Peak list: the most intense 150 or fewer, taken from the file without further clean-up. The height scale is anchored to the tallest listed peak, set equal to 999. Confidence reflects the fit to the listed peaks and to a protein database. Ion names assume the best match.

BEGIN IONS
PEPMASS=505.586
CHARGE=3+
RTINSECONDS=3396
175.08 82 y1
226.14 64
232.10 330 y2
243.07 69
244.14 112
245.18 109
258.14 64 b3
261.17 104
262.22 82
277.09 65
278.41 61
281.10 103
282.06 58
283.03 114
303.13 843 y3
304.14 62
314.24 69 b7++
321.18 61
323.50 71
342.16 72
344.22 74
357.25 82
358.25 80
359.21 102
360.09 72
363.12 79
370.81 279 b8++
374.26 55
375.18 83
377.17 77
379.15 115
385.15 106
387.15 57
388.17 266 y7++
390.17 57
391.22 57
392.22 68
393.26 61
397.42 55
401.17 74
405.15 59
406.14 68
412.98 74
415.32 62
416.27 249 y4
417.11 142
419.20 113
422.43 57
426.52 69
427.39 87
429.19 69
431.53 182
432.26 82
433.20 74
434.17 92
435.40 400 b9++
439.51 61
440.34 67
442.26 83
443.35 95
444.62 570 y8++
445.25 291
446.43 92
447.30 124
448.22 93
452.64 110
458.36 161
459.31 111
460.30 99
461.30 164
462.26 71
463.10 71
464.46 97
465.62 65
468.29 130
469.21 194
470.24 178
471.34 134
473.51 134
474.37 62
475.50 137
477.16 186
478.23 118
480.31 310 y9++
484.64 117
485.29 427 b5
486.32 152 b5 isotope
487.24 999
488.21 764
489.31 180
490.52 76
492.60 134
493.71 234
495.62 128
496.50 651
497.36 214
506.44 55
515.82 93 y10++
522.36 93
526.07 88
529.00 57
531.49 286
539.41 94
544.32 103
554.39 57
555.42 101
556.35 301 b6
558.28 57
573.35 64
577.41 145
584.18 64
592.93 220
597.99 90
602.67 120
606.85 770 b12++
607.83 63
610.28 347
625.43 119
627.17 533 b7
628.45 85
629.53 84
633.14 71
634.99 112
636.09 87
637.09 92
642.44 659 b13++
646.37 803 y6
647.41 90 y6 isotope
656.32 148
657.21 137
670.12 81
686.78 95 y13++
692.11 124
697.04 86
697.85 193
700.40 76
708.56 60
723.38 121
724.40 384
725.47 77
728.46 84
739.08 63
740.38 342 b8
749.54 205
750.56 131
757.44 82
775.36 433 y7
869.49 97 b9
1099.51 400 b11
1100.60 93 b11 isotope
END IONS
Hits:
- AADNIAALEDDIAGR: 99%
Calculated monoisotopic mass: 1513.7372 Da; Bond coverage: 11 of 14; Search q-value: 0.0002; Residues whose order the peaks leave open: N4-I5

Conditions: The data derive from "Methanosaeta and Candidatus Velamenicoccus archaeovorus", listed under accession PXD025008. Peptides were produced with trypsin as the protease. For these measurements the instrument was LTQ Orbitrap Velos and fragmentation was done by CID. Fragment tolerance: 0.5 m/z.